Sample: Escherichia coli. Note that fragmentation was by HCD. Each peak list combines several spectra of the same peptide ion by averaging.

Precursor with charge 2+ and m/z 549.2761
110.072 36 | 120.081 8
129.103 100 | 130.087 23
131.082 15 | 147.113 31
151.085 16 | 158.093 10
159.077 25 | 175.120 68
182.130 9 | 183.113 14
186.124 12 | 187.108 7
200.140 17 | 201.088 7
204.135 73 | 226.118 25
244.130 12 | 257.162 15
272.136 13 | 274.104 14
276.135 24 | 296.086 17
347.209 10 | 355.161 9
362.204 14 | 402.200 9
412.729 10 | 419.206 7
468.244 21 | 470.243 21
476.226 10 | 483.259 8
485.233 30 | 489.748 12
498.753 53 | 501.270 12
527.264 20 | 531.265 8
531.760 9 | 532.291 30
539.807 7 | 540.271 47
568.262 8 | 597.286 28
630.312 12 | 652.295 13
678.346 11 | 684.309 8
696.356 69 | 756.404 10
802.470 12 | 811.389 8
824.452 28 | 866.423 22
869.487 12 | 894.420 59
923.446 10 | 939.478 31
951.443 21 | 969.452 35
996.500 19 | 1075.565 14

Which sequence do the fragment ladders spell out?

Taking the precursor at m/z 549.2761 with its charge of 2+, we get a neutral mass of 1096.538 Da.

y series, read from the C-terminus, beginning at water plus a proton (19.018):
y1 147.113: +128.095 = K
y2 204.135: +57.022 = G
y3 355.161: +151.026 = E(+21.98)
y4 468.244: +113.083 = L/I
y5 597.286: +129.042 = E
y6 696.356: +99.070 = V
y7 824.452: +128.096 = K
y8 939.478: +115.026 = D
y9 996.500: +57.022 = G
Beyond the last y ion, up to the whole peptide (MH+): 101.04 = T

b ions read from the N-terminal end; the starting point is a proton (1.007):
b2 159.077: +158.070 = a gap, perhaps A + S, or G + T
b3 274.104: +115.027 = D
b4 402.200: +128.096 = K
b5 501.270: +99.070 = V
b6 630.312: +129.042 = E
b8 894.420: +264.108 = a gap, perhaps T + Y
b9 951.443: +57.023 = G
Remainder from the last b ion to MH+ minus water: 128.09 = K

The matching sequence is TGDKVELE[Cation:Na]GK, which has a calculated mass of 1096.538 Da. Telling L from I takes more than these masses.

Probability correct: 0.99
Labelled peaks: 129.103 [y1-H2O], 130.087 [y1-NH3], 131.082 [a2], 147.113 [y1], 159.077 [b2], 186.124 [y2-H2O], 187.108 [y2-NH3], 204.135 [y2], 244.130 [DK internal], 274.104 [b3], 355.161 [y3], 402.200 [b4], 412.729 [y7^2+], 468.244 [y4], 470.243 [y8^2+], 476.226 [b9^2+], 483.259 [b5-H2O], 489.748 [y9-H2O^2+], 498.753 [y9^2+], 501.270 [b5], 540.271 [parent-H2O^2+], 597.286 [y5], 630.312 [b6], 678.346 [y6-H2O], 696.356 [y6], 824.452 [y7], 866.423 [a8], 894.420 [b8], 923.446 [a9], 939.478 [y8], 951.443 [b9], 996.500 [y9]